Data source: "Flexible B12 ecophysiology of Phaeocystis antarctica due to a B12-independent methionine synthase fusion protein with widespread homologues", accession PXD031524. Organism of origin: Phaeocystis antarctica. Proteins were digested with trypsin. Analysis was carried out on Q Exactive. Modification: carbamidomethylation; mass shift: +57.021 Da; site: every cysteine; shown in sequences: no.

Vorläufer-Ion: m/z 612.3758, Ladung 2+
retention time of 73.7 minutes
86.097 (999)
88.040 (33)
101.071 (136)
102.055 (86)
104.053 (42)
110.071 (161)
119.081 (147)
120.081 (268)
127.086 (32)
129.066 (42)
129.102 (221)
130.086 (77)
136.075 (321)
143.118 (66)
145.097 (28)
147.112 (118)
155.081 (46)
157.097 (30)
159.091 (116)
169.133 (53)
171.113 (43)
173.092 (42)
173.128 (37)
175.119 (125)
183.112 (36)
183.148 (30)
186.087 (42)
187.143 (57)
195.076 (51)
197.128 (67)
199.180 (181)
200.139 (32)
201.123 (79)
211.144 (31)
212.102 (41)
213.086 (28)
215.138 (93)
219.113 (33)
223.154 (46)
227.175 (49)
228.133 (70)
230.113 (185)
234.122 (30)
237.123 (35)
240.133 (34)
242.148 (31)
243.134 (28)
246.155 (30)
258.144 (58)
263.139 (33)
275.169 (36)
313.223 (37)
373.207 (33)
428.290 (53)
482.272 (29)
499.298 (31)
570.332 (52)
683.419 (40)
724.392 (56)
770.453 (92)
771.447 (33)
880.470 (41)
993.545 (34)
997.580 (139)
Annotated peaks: y1 = 175.119 | y4 = 499.298 | y5 = 570.332 | y6 = 683.419 | y7 = 770.453 | y10 = 997.580 | b2 = 227.175 | y4-NH3 = 482.272 | a2 = 199.180 | int. LGG = 228.133 | int. GLS-H2O = 240.133 | int. GLS = 258.144 | Imm-L/I = 86.097
Top candidate: ILGGLSIAPNLR
Probability: 0.99
Modified residues: none
Calculated mass: 1222.7398 Da
Mass error: -2.2 ppm
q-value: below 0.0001
From protein: Adenylyl-sulfate kinase (PANT1444_LOCUS11731, A0A7S0HQZ9)
Order taken from the database: G3-L5, P9-L11